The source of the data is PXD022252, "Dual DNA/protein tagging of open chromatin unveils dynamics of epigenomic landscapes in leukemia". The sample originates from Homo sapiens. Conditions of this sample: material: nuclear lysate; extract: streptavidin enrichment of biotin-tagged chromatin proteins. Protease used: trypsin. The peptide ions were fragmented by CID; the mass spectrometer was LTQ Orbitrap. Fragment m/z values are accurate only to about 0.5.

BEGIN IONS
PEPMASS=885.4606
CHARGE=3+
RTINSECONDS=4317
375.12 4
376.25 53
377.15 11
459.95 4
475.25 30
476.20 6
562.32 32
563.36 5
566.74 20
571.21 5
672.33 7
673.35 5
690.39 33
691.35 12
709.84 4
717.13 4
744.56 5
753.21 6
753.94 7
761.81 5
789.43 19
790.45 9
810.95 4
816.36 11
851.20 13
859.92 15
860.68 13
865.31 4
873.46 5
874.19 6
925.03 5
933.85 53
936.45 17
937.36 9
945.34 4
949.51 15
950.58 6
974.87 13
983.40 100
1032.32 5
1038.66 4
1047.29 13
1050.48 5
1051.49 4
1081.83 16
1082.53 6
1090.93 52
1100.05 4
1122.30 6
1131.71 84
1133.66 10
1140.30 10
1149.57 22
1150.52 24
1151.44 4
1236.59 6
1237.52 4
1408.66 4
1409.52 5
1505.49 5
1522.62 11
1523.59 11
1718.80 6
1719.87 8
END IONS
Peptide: [TMT6plex]-DDN[Deamidated]GFGLTVSGDNPVFVQSVK[TMT6plex] 0.90
Mods: a TMT 6/10/11-plex tag on the N-terminus, deamidation on N3 and a TMT 6/10/11-plex tag on K21; Mass error: -1.6 ppm; Share of listed intensity explained: 67%; Backbone bonds with an ion: 12 of 20; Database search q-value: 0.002; Species: Homo sapiens; Precursor neutral mass: 2653.360 Da; Residues whose order the peaks leave open: D1-L7, G11-D12, P14-V15
Fragment matches:
y1	376.25
y1 M+1	377.15
y2	475.25
y2 M+1	476.20
y3	562.32
y3 M+1	563.36
y8^2+	566.74
y4	690.39
y4 M+1	691.35
y11^2+	709.84
b13^2+	761.81
y5	789.43
y5 M+1	790.45
b15^2+	859.92
b16^2+	933.85
y6	936.45
y6 M+1	937.36
b7	949.51
b7 M+1	950.58
b17^2+	983.40
b18^2+	1047.29
b8	1050.48
b8 M+1	1051.49
b19^2+	1090.93
b20^2+	1140.30
b9	1149.57
b10	1236.59
b10 M+1	1237.52
b12	1408.66
b12 M+1	1409.52
b13	1522.62
b13 M+1	1523.59
b15	1718.80